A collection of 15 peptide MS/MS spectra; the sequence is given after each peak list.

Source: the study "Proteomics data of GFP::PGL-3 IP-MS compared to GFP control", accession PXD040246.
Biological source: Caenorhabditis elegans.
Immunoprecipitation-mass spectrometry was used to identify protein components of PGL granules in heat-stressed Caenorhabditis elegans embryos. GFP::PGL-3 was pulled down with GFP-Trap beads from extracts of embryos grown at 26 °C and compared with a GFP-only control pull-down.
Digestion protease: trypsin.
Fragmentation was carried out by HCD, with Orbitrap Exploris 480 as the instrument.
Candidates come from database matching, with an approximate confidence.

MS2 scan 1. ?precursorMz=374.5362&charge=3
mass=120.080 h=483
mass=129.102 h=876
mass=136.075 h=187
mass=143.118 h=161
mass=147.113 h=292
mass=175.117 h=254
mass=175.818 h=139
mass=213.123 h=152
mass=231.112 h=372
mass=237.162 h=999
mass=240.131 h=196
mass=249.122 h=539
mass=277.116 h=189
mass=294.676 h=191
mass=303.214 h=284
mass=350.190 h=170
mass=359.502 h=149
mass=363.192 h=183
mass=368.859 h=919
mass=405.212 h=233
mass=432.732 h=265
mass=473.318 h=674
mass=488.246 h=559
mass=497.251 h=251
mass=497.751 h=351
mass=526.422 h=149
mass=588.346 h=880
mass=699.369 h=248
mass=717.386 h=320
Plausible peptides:
1. KEFEDGIRK, probability 99%
Fragment annotation:
- 120.080: imm. F
- 129.102: y1-H2O
- 147.113: y1
- 237.162: y4(2+)
- 240.131: b2-H2O
- 249.122: int. EF-CO
- 277.116: int. EF
- 294.676: y5(2+)
- 303.214: y2
- 350.190: y6-H2O(2+)
- 368.859: prec-NH3(3+)
- 405.212: b3
- 432.732: y7(2+)
- 473.318: y4
- 488.246: b8(2+)
- 497.251: y8(2+)
- 588.346: y5
- 699.369: y6-H2O
- 717.386: y6

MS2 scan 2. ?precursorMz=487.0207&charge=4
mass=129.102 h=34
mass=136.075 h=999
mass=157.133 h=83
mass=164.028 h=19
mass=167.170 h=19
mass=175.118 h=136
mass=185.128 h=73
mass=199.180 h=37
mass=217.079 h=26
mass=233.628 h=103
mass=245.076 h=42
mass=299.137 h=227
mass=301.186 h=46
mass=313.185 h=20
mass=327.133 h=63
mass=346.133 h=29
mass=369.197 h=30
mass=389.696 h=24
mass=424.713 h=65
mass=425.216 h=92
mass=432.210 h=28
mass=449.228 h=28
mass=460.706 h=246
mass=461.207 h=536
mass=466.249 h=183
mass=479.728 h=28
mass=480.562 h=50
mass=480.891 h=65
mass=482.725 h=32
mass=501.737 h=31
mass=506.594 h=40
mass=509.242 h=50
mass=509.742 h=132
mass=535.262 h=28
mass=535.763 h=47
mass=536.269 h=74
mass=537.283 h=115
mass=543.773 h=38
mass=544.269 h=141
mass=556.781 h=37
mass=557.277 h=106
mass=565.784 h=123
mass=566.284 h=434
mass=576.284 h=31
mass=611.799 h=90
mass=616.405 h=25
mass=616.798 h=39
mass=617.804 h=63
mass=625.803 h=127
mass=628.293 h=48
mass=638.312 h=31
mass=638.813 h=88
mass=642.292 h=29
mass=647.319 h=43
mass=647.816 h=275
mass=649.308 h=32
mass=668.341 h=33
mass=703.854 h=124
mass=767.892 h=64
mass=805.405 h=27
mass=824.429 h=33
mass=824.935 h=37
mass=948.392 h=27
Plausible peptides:
1. IALLQALAGEREHQNPGK, probability 90%
Fragment annotation:
- 129.102: y1-H2O
- 157.133: a2
- 185.128: b2
- 301.186: y3
- 576.284: y10(2+)
- 611.799: y11(2+)
- 668.341: y12(2+)
- 703.854: y13(2+)
- 767.892: y14(2+)
- 824.429: y15(2+)
- 824.935: y15(2+) isotope

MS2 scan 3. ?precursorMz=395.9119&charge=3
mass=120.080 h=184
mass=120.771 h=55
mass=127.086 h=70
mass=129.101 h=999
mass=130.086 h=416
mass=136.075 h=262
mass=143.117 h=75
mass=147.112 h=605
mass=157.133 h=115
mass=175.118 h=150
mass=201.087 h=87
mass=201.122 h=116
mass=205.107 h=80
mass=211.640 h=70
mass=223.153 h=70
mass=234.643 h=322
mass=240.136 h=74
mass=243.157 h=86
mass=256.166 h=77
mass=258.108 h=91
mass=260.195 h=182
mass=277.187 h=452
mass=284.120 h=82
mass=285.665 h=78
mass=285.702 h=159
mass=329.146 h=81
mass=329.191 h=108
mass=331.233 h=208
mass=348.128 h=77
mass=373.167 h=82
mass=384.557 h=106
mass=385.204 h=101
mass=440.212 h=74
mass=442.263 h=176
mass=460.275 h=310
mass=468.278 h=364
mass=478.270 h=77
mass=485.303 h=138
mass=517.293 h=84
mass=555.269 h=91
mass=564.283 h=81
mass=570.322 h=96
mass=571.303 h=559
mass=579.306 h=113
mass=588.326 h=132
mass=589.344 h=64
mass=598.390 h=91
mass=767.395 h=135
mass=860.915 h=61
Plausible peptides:
1. KKLDIQEALK, probability 99%
Fragment annotation:
- 129.101: b2(2+)
- 130.086: y1-NH3
- 147.112: y1
- 201.087: int. EA
- 234.643: b4-NH3(2+)
- 243.157: b4(2+)
- 258.108: int. QE
- 260.195: y2
- 285.665: y5-H2O(2+)
- 329.146: int. QEA
- 331.233: y3
- 442.263: y4-H2O
- 460.275: y4
- 468.278: b4-NH3
- 485.303: b4
- 570.322: y5-H2O
- 571.303: y5-NH3
- 588.326: y5
- 598.390: b5

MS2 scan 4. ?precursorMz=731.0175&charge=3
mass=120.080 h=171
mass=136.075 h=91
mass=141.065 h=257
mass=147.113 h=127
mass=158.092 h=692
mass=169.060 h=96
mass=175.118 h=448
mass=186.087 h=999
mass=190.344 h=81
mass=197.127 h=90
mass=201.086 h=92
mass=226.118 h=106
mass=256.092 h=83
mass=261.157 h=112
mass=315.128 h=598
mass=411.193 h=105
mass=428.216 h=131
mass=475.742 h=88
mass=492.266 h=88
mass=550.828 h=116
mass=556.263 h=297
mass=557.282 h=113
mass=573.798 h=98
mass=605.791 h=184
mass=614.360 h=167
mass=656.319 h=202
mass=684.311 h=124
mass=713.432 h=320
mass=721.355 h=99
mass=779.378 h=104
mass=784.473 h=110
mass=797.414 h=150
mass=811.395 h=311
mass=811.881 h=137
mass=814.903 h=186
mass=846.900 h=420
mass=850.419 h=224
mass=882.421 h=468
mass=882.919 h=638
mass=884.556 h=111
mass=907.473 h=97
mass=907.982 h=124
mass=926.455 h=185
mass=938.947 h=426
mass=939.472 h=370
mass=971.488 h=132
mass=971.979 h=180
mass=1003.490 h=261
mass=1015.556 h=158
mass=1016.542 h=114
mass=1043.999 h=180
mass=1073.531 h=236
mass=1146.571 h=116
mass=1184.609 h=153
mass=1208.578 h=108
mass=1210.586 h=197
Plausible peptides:
1. NAELAAYFTHFELQPM(ox)HR, probability 99%
Fragment annotation:
- 120.080: imm. F
- 136.075: imm. Y
- 158.092: a2
- 169.060: b2-NH3
- 175.118: y1
- 186.087: b2
- 201.086: int. AE
- 226.118: int. QP
- 315.128: b3
- 411.193: b4-NH3
- 428.216: b4
- 492.266: y4-CH4SO
- 556.263: y4
- 573.798: y9-CH4SO(2+)
- 605.791: y9(2+)
- 656.319: y10(2+)
- 797.414: y6
- 811.395: y12(2+)
- 814.903: y13-CH4SO(2+)
- 846.900: y13(2+)
- 850.419: y14-CH4SO(2+)
- 882.421: y14(2+)
- 882.919: y14(2+) isotope
- 926.455: y7
- 938.947: y15(2+)
- 971.488: y16-CH4SO(2+)
- 1003.490: y16(2+)
- 1073.531: y8
- 1210.586: y9

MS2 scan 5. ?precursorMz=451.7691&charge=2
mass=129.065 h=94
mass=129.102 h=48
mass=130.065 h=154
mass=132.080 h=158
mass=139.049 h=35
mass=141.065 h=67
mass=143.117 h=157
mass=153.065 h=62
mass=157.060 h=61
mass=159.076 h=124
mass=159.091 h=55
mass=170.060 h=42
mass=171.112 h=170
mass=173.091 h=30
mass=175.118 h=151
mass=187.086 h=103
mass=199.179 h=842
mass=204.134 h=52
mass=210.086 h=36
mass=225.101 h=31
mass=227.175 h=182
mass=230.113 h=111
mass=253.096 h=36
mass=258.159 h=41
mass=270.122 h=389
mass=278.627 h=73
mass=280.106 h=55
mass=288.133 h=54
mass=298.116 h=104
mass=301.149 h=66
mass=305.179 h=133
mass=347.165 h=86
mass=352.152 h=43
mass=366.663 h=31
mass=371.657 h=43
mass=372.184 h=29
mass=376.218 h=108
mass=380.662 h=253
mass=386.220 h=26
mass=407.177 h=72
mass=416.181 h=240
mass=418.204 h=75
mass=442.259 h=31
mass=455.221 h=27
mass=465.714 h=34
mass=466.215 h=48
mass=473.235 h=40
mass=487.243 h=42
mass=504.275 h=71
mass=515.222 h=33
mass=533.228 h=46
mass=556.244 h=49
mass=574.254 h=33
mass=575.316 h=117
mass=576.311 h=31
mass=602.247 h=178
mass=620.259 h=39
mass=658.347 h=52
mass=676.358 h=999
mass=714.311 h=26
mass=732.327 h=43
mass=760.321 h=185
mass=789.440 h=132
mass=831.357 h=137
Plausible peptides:
1. IITAQATGK, probability 99%
Fragment annotation:
- 129.102: y1-H2O
- 199.179: a2
- 204.134: y2
- 227.175: b2
- 230.113: int. ATG
- 301.149: int. TAQ
- 305.179: y3
- 372.184: int. TAQA
- 376.218: y4
- 386.220: y8-H2O(2+)
- 487.243: y5-NH3
- 504.275: y5
- 575.316: y6
- 658.347: y7-H2O
- 676.358: y7
- 789.440: y8

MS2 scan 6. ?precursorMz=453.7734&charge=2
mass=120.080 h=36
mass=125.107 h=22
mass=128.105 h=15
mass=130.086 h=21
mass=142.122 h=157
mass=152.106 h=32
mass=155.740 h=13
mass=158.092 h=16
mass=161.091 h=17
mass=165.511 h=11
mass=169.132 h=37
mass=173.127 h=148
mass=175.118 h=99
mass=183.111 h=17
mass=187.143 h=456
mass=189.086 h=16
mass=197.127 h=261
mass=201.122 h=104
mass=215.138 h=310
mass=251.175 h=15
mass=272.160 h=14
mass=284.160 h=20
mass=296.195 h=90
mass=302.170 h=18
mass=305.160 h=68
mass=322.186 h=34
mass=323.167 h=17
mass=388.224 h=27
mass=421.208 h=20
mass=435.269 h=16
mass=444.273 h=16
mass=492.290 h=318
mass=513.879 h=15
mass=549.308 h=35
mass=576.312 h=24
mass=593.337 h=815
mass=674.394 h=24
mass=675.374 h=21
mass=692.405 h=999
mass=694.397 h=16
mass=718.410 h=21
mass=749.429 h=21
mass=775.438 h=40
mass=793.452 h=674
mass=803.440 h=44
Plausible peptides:
1. ITVTGIFR, probability 99%
Fragment annotation:
- 120.080: imm. F
- 158.092: y1-NH3
- 173.127: int. TV-CO
- 175.118: y1
- 183.111: int. TV-H2O
- 187.143: a2
- 197.127: b2-H2O
- 201.122: int. TV
- 215.138: b2
- 272.160: int. TGI
- 284.160: int. TVT-H2O
- 296.195: b3-H2O
- 302.170: int. TVT
- 305.160: y2-NH3
- 322.186: y2
- 388.224: y7-H2O(2+)
- 435.269: y3
- 492.290: y4
- 576.312: y5-NH3
- 593.337: y5
- 674.394: y6-H2O
- 675.374: y6-NH3
- 692.405: y6
- 775.438: y7-H2O
- 793.452: y7

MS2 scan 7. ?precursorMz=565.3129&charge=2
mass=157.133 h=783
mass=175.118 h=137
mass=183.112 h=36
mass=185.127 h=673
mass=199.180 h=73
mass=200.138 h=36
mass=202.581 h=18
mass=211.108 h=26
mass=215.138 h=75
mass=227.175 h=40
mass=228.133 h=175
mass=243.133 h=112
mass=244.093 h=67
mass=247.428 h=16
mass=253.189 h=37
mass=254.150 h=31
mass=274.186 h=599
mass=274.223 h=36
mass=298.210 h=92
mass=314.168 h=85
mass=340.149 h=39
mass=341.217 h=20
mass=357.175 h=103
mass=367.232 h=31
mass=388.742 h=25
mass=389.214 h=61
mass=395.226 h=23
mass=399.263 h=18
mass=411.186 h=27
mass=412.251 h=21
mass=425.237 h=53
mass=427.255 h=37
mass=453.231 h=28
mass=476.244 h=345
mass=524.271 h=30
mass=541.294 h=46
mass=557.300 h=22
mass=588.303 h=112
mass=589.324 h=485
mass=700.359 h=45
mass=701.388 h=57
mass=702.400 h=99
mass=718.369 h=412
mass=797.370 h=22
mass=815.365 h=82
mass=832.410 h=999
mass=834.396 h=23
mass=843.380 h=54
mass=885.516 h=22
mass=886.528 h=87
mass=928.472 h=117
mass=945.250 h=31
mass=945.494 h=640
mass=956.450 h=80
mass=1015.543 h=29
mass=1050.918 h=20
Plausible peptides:
1. ALLNELSDVR, probability 99%
Fragment annotation:
- 157.133: a2
- 175.118: y1
- 185.127: b2
- 199.180: int. LL-CO
- 200.138: int. LN-CO
- 215.138: int. EL-CO
- 227.175: int. LL
- 228.133: int. LN
- 243.133: int. EL
- 244.093: int. NE
- 274.186: y2
- 298.210: b3
- 341.217: int. LLN
- 357.175: int. LNE
- 389.214: y3
- 395.226: b4-NH3
- 412.251: b4
- 476.244: y4
- 524.271: b5-NH3
- 541.294: b5
- 589.324: y5
- 700.359: y6-H2O
- 718.369: y6
- 832.410: y7
- 928.472: y8-NH3
- 945.494: y8

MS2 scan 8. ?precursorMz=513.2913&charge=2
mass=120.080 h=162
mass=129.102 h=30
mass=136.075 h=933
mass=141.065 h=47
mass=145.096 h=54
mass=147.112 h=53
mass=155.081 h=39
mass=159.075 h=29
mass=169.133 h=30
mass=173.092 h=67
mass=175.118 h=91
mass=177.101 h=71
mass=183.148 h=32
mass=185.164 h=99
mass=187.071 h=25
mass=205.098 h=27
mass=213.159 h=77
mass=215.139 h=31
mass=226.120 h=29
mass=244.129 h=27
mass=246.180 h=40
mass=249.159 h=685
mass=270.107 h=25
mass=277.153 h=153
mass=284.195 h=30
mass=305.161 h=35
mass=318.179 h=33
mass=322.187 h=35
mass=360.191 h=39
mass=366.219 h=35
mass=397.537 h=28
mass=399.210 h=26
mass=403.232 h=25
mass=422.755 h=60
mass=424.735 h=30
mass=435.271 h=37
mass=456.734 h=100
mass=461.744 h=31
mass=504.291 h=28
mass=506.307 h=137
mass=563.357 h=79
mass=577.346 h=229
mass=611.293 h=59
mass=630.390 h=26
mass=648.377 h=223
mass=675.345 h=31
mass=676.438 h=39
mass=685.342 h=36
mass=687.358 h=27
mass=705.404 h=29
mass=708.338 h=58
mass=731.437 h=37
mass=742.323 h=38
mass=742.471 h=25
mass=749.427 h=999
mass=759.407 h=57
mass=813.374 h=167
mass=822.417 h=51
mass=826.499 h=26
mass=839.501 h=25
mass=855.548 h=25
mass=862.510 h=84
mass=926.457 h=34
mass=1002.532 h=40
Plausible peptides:
1. YLTAAAIFR, probability 99%
Fragment annotation:
- 120.080: imm. F
- 136.075: imm. Y
- 145.096: int. TA-CO
- 155.081: int. TA-H2O
- 173.092: int. TA
- 175.118: y1
- 215.139: int. LT
- 226.120: int. TAA-H2O
- 244.129: int. TAA
- 249.159: a2
- 277.153: b2
- 305.161: y2-NH3
- 322.187: y2
- 360.191: b3-H2O
- 403.232: int. AAIF
- 422.755: y8-H2O(2+)
- 435.271: y3
- 504.291: prec-H2O(2+)
- 506.307: y4
- 577.346: y5
- 648.377: y6
- 749.427: y7
- 862.510: y8

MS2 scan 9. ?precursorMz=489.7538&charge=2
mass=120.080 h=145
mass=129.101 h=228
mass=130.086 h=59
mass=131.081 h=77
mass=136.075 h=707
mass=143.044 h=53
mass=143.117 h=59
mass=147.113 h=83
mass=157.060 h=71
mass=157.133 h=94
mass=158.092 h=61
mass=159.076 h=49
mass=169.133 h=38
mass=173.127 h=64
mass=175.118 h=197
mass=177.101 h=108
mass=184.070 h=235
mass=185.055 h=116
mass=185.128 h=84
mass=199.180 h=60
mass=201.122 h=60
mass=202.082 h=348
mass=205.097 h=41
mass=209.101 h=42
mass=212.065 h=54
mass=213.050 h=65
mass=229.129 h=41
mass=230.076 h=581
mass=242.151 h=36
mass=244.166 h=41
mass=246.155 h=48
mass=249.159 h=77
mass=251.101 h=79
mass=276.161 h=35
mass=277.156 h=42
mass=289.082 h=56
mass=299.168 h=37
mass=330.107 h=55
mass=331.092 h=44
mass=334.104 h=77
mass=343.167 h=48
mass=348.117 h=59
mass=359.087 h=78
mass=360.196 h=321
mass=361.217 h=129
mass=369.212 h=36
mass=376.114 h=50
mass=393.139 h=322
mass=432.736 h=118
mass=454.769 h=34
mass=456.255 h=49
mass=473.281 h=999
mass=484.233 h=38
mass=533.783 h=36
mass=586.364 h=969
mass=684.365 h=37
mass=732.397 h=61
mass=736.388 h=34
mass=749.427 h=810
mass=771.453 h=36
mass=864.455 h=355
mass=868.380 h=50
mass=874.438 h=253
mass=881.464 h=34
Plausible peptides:
1. NDYLLNAR, probability 99%
Fragment annotation:
- 136.075: imm. Y
- 158.092: y1-NH3
- 175.118: y1
- 202.082: a2
- 212.065: b2-H2O
- 213.050: b2-NH3
- 229.129: y2-NH3
- 230.076: b2
- 246.155: y2
- 299.168: int. LNA
- 343.167: y3-NH3
- 360.196: y3
- 376.114: b3-NH3
- 393.139: b3
- 456.255: y4-NH3
- 473.281: y4
- 586.364: y5
- 732.397: y6-NH3
- 749.427: y6
- 864.455: y7

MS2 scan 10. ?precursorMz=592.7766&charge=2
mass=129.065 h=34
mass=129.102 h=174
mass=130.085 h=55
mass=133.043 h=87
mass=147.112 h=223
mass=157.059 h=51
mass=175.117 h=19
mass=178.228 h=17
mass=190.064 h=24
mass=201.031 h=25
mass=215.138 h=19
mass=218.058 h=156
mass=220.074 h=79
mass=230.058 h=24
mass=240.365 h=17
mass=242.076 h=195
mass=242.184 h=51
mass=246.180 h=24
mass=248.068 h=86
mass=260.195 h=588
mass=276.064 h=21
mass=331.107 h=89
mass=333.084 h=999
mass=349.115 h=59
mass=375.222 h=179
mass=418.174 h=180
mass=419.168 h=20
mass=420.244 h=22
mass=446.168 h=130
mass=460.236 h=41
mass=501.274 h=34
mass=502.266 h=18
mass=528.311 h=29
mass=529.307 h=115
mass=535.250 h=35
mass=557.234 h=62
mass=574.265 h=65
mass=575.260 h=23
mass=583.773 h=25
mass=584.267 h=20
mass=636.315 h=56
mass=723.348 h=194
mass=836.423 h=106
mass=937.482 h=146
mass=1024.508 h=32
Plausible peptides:
1. C(cam)STLSSESSVK, probability 99%
Fragment annotation:
- 129.102: y1-H2O
- 130.085: y1-NH3
- 133.043: a1
- 147.112: y1
- 220.074: a2
- 230.058: b2-H2O
- 246.180: y2
- 248.068: b2
- 331.107: b3-H2O
- 349.115: b3
- 420.244: y4
- 460.236: y9-H2O(2+)
- 583.773: prec-H2O(2+)
- 636.315: y6
- 723.348: y7
- 836.423: y8
- 937.482: y9
- 1024.508: y10

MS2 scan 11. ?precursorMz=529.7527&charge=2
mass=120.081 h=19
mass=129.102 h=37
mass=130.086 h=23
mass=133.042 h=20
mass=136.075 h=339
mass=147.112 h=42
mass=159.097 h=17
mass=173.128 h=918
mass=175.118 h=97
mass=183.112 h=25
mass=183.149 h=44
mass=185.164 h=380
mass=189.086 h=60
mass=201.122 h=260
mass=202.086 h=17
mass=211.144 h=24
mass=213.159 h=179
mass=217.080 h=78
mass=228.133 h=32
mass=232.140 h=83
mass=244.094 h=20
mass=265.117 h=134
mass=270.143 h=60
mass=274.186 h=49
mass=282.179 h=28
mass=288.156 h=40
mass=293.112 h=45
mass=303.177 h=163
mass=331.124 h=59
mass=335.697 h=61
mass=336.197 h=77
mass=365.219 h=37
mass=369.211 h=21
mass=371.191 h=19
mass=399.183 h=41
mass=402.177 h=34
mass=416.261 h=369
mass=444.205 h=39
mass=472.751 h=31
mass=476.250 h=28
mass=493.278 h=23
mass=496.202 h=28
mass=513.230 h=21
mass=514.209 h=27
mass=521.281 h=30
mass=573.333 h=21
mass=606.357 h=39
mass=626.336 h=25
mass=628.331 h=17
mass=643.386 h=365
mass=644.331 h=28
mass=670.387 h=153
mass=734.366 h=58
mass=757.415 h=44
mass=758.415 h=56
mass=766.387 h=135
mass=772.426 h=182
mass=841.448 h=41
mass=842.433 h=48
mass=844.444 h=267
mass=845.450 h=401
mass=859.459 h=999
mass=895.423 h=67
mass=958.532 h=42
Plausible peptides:
1. YEC(cam)LQAFK, probability 90%
Fragment annotation:
- 120.081: imm. F
- 129.102: y1-H2O
- 130.086: y1-NH3
- 133.042: imm. C(cam)
- 136.075: imm. Y
- 147.112: y1
- 265.117: a2
- 293.112: b2
- 365.219: y3
- 476.250: y4-NH3
- 493.278: y4
- 606.357: y5
- 766.387: y6
- 895.423: y7

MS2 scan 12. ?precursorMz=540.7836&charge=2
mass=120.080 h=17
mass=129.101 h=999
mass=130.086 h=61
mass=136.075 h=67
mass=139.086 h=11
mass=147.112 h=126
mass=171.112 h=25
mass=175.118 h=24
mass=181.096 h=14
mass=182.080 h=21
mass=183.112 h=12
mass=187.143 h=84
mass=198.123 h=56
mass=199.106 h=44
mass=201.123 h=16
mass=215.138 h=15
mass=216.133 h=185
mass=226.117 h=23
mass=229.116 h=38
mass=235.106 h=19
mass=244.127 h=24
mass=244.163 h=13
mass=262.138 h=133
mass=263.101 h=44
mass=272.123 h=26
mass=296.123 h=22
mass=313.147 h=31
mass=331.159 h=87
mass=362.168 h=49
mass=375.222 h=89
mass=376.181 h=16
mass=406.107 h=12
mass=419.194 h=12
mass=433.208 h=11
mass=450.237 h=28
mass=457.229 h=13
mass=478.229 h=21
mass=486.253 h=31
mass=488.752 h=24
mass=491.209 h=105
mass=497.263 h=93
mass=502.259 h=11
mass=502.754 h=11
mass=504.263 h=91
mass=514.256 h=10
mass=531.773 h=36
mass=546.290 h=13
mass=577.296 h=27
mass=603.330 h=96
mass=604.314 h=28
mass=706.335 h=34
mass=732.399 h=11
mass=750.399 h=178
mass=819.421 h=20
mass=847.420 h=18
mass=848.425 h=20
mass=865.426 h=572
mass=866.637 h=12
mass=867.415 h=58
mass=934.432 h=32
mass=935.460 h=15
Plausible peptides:
1. SKDFVEIDK, probability 99%
Fragment annotation:
- 120.080: imm. F
- 129.101: y1-H2O
- 130.086: y1-NH3
- 147.112: y1
- 198.123: b2-H2O
- 199.106: b2-NH3
- 201.123: int. VE-CO
- 216.133: b2
- 229.116: int. VE
- 235.106: int. DF-CO
- 244.127: y2-H2O
- 262.138: y2
- 263.101: int. DF
- 313.147: b3-H2O
- 331.159: b3
- 362.168: int. DFV
- 375.222: y3
- 457.229: int. VEID
- 478.229: b4
- 486.253: y4-H2O
- 488.752: y8-NH3(2+)
- 491.209: int. DFVE
- 497.263: y8(2+)
- 504.263: y4
- 531.773: prec-H2O(2+)
- 577.296: b5
- 603.330: y5
- 706.335: b6
- 750.399: y6
- 819.421: b7
- 847.420: y7-H2O
- 865.426: y7

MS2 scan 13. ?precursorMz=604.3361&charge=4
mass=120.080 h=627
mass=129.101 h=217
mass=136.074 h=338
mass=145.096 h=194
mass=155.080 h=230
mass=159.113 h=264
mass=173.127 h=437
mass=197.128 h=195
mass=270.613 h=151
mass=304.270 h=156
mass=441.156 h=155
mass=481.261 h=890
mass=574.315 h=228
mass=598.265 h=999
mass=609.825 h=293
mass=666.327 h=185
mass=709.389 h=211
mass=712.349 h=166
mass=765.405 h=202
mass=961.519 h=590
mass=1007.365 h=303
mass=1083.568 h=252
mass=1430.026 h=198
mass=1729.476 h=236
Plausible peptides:
1. YLVHTLIENLASVPVVAHHSSK, probability 90%
Fragment annotation:
- 129.101: y1-H2O
- 136.074: imm. Y
- 481.261: y9(2+)
- 574.315: y11(2+)
- 609.825: y12(2+)
- 666.327: y6
- 709.389: b6-H2O
- 765.405: y7
- 961.519: y9
- 1083.568: b9

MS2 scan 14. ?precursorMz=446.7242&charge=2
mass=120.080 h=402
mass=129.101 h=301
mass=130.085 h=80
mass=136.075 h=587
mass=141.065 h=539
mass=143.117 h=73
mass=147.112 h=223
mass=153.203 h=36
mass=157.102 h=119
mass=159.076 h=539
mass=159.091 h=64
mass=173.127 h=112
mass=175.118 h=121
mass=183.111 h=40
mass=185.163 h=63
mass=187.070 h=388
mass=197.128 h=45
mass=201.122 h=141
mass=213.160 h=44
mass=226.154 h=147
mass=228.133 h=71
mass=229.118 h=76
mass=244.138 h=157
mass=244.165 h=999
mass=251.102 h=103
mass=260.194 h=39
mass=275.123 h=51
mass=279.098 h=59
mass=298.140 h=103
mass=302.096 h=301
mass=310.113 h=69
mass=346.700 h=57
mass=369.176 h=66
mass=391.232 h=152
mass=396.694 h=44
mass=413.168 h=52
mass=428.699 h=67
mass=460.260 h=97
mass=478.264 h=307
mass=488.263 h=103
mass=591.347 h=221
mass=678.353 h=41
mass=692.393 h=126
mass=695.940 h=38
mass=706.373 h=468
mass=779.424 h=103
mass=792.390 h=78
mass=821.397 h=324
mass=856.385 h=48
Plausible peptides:
1. ADDLSFPK, probability 99%
Fragment annotation:
- 120.080: imm. F
- 129.101: y1-H2O
- 130.085: y1-NH3
- 147.112: y1
- 159.076: a2
- 173.127: int. LS-CO
- 183.111: int. LS-H2O
- 187.070: b2
- 201.122: int. LS
- 226.154: y2-H2O
- 229.118: int. DL
- 244.165: y2
- 302.096: b3
- 391.232: y3
- 478.264: y4
- 591.347: y5
- 706.373: y6
- 821.397: y7

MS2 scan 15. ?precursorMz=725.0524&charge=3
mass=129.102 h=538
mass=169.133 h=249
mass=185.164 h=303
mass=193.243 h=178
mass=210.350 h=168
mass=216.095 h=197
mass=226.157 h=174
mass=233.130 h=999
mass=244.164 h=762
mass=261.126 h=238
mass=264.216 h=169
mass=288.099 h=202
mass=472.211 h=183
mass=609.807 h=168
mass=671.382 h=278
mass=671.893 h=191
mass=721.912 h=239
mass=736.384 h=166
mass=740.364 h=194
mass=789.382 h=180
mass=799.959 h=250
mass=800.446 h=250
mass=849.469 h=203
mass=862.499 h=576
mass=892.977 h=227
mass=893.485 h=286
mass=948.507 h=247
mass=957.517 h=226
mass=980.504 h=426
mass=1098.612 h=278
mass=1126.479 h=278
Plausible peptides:
1. M(ox)LQDAGVTPTSDKLLTEIPK, probability 90%
Fragment annotation:
- 129.102: y1-H2O
- 233.130: a2
- 244.164: y2
- 261.126: b2
- 671.382: y12(2+)
- 721.912: y13(2+)
- 799.959: y15(2+)
- 892.977: y17(2+)
- 893.485: y17(2+) isotope
- 948.507: y18-NH3(2+)